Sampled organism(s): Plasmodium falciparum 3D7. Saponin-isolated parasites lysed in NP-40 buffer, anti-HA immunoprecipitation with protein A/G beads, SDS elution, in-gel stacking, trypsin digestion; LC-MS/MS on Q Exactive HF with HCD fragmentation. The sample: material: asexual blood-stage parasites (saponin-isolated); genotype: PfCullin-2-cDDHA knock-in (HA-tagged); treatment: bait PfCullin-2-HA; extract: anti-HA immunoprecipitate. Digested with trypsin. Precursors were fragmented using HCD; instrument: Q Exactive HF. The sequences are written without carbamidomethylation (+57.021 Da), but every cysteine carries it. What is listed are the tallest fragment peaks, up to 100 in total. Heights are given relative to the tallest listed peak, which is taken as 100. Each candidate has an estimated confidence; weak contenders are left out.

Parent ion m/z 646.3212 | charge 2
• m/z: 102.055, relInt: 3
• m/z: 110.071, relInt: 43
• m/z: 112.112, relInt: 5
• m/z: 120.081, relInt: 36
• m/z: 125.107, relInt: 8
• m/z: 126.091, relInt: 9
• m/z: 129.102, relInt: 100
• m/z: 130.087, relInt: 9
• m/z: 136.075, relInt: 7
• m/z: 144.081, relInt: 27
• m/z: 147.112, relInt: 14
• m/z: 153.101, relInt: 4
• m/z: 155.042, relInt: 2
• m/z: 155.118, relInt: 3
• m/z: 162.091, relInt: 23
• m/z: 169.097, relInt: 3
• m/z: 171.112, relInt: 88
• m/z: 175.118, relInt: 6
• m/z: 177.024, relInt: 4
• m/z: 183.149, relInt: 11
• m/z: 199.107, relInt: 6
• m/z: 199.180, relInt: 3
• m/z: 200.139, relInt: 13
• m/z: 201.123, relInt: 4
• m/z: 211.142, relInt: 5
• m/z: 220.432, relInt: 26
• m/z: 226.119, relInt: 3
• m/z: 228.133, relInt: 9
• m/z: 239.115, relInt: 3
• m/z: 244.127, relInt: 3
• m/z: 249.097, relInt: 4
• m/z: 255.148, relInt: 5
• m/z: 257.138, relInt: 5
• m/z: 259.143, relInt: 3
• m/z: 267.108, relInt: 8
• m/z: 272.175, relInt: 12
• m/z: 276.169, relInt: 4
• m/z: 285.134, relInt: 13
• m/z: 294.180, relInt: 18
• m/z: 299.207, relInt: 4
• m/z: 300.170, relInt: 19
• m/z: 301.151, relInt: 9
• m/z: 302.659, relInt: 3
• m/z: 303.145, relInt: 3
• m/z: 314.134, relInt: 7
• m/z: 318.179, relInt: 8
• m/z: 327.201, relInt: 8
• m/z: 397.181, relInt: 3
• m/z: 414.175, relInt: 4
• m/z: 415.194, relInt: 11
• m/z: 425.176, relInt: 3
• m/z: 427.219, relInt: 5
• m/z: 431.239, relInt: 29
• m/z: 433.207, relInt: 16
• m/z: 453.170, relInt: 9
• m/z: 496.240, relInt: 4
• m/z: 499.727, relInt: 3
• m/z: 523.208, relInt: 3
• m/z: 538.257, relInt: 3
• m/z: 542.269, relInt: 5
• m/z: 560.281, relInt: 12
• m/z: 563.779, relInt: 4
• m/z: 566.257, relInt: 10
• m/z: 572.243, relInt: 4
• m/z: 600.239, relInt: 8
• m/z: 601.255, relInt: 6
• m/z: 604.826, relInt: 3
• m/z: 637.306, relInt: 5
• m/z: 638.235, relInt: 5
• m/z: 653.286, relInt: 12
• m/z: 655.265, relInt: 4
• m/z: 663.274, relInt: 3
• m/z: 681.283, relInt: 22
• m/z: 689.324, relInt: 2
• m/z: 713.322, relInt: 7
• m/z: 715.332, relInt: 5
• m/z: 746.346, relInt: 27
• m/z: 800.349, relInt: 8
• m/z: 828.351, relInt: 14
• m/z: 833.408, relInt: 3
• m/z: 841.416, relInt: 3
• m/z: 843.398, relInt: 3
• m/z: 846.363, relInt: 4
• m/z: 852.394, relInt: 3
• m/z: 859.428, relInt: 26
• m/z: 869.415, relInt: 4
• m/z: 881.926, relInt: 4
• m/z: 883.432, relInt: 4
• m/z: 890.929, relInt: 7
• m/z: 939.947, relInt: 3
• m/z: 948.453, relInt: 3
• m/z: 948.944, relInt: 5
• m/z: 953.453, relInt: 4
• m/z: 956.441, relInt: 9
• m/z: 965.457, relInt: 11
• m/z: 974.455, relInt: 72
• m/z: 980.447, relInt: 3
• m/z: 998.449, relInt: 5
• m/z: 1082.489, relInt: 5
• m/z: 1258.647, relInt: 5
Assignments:
y1 +K: 147.112
y2 +F: 294.180
y3 +H: 431.239
y4 +E: 560.281
y5 +E: 689.324
y6 +G: 746.346
y7 +L: 859.428
y8 +D: 974.455
b2 +(ac)-FK: 318.179
b3 +D: 433.207
b8: 998.449
b8++: 499.727
y1-H2O: 129.102
y1-NH3: 130.087
y2-H2O: 276.169
y4-H2O: 542.269
y7-H2O: 841.416
y8-H2O: 956.441
b2-H2O: 300.170
b2-NH3: 301.151
b3-H2O: 415.194
b6-NH3: 715.332
b8-H2O: 980.447
a1: 162.091
parent-H2O++: 637.306
EHF internal: 414.175
GEEH internal: 453.170
imm. E: 102.055
imm. H: 110.071
imm. F: 120.081
Candidate peptides:
1. (ac)-FKDLGEEHFK: 85%
2. something unlisted: 15%
Calculated monoisotopic mass: 1290.6245 Da; Source protein: Albumin (ALB, P02769); Observed mass: 1290.628 Da; Order not fixed by the main ion series: F1-K2